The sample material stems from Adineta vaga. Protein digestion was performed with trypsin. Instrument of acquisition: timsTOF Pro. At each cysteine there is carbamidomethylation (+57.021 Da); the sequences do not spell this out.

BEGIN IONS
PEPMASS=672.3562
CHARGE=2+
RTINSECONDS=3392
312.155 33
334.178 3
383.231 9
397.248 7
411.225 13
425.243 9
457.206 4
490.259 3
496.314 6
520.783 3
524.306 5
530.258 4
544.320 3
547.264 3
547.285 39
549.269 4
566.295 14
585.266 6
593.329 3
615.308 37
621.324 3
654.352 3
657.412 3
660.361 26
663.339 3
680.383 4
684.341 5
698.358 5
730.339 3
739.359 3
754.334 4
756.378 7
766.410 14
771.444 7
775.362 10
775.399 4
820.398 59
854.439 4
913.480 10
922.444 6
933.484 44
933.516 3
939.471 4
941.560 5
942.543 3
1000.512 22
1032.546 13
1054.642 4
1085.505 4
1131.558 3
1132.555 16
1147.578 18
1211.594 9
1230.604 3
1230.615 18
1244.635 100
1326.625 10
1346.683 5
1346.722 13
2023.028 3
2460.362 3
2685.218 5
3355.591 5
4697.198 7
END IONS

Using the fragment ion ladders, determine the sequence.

With m/z 672.3562 and charge 2+, the precursor has a neutral mass of 1342.698 Da.

y series, C-terminal end first, starting from the mass of water plus a proton (19.018):
y? 490.259: +471.241 = a stretch of undetermined residues
y? 547.285: +57.026 = G
y? 660.361: +113.076 = L/I
y? 820.398: +160.037 = C(+57.02)
y? 933.484: +113.086 = L/I
y? 1032.546: +99.062 = V
y? 1147.578: +115.032 = D
y? 1244.635: +97.057 = P
Gap between the last y ion and the whole peptide (MH+): 99.07 = V

b ions in order from the N-terminus, measured from a proton (1.007):
b? 312.155: +311.148 = a stretch of undetermined residues
b? 411.225: +99.070 = V
b? 524.306: +113.081 = L/I
b? 684.341: +160.035 = C(+57.02)
b? 854.439: +170.098 = possibly A + V, or G + L/I
From the last b ion up to MH+ less water: 471.26 = a stretch of undetermined residues

The steps fix VPDVLCLG<gap 471.241>, where a mass stands for residues that they leave open. I and L are not distinguished.

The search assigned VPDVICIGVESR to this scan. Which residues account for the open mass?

471.241 = VESR (calculated 471.244)
Whole peptide: calculated 1342.691 Da, measured 1342.698.

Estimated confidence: 99%
Fragment assignments: b3 = 312.16, a4 = 383.23, b4 = 411.23, int. PDVI = 425.24, y4 = 490.26, a5 = 496.31, b5 = 524.31, y5-NH3 = 530.26, y5 = 547.29, int. PDVIC = 585.27, y6 = 660.36, parent-H2O(2+) = 663.34, b6 = 684.34, int. PDVICI = 698.36, y7 = 820.40, b8 = 854.44, y8 = 933.48, y9 = 1032.55, y10 = 1147.58, y11 = 1244.64